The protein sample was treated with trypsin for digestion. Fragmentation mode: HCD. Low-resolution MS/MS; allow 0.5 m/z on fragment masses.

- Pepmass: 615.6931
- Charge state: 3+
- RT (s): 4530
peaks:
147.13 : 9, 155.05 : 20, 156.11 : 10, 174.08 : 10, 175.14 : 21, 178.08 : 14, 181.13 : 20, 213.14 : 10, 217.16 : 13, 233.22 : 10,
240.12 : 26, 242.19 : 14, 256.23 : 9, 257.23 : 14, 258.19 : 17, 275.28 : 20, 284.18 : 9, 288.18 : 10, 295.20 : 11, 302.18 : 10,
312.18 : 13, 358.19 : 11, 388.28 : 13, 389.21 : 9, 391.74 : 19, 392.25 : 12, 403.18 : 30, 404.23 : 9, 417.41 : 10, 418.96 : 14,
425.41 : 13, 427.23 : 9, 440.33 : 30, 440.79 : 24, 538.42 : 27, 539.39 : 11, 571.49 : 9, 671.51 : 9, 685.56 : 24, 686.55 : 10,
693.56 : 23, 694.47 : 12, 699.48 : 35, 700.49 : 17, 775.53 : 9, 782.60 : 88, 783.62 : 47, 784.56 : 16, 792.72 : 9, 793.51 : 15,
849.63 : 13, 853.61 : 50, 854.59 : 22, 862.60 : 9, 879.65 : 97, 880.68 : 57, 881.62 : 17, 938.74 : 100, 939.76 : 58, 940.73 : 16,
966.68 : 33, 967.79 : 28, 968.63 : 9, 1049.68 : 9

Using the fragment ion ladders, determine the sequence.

With m/z 615.6931 and charge 3+, the precursor has a neutral mass of 1844.057 Da.

y series (read from the C-terminus; start 19.018, water plus a proton):
y1 175.14: +156.12 = R
y2 312.18: +137.04 = H
y3 425.41: +113.23 = L/I
y4 538.42: +113.01 = L/I
y5 685.56: +147.14 = F
y6 782.60: +97.04 = P
y7 879.65: +97.05 = P
y9 1049.68: +170.03 = possibly A + V, or G + L/I (order not shown)
MH+ minus the last y ion: 795.38 = an unassigned stretch

From the N-terminus, the b series, with one proton (1.007) as its origin:
b ion 417.41: +416.40 = an unassigned stretch
b ion 571.49: +154.08 = possibly G + P (order not shown)
b ion 699.48: +127.99 = K/Q
b ion 853.61: +154.13 = possibly G + P (order not shown)
b ion 966.68: +113.07 = L/I

Across the two ladders, b 699.48 to the complement of y 1049.68: 96.91 = P
Across the two ladders, b 853.61 to the complement of y 1049.68: 57.22 = G

Together the steps give [gap 416.40][gap 154.08](K/Q)PGLPPFLLHR, with each open stretch written as its mass. Mass does not tell L from I, so L stands for either.

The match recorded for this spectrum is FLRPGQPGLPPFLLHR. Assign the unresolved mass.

Gap 416.40 -> FLR (416.254)
Gap 154.08 -> PG (154.074)
Its calculated mass is 1844.057 Da, and the precursor gives 1844.057.

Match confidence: 0.99
Explained peaks: 175.14 y(1), 312.18 y(2), 425.41 y(3), 538.42 y(4), 685.56 y(5), 782.60 y(6), 879.65 y(7), 440.33 y(7) 2+, 1049.68 y(9), 849.63 y(15) 2+, 417.41 b(3), 571.49 b(5), 699.48 b(6), 853.61 b(8), 966.68 b(9), 862.60 y(7)-NH3, 233.22 a(2), 671.51 a(6), 539.39 y(4) isotope, 686.55 y(5) isotope, 700.49 b(6) isotope, 783.62 y(6) isotope, 854.59 b(8) isotope, 880.68 y(7) isotope